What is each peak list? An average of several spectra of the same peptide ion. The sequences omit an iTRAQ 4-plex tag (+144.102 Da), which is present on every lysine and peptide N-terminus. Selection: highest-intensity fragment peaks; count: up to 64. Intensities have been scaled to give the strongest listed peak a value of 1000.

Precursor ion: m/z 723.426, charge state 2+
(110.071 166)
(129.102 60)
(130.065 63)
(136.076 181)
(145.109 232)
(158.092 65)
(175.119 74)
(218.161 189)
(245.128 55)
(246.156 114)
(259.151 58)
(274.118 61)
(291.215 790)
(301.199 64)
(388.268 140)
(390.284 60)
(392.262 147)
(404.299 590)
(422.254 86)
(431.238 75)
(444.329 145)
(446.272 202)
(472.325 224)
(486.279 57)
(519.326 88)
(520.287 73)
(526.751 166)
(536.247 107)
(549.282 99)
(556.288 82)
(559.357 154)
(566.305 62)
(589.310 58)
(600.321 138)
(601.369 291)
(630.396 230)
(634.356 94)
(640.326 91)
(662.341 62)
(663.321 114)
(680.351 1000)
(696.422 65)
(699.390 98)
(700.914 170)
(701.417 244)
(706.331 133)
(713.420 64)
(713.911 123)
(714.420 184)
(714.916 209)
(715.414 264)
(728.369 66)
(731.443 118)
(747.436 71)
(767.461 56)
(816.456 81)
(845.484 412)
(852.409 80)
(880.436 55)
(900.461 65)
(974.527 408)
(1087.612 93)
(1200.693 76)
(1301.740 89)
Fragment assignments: [(175.119, "y1"), (446.272, "y4"), (559.357, "y5"), (630.396, "y6"), (731.443, "y7"), (845.484, "y8"), (974.527, "y9"), (1087.612, "y10"), (1200.693, "y11"), (246.156, "b1"), (472.325, "b3"), (601.369, "b4"), (715.414, "b5"), (816.456, "b6"), (158.092, "y1-17"), (218.161, "a1"), (444.329, "a3"), (714.420, "p-18^2"), (714.916, "p-17^2"), (145.109, "whole tag")]
Likeliest peptide: TLLENTAITIGR
Match probability: 99%
Modified residues: only the fixed ones | Chemical formula: C60[13C]3H112N17[15N]O20 | Calculated mass: 1444.8371 Da | Intensity explained: 38% | Backbone bonds with an ion: 9 of 11 | Stretches of unproven order: T9-G11

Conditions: Species of origin: Plasmodium falciparum. The fragments were produced by HCD.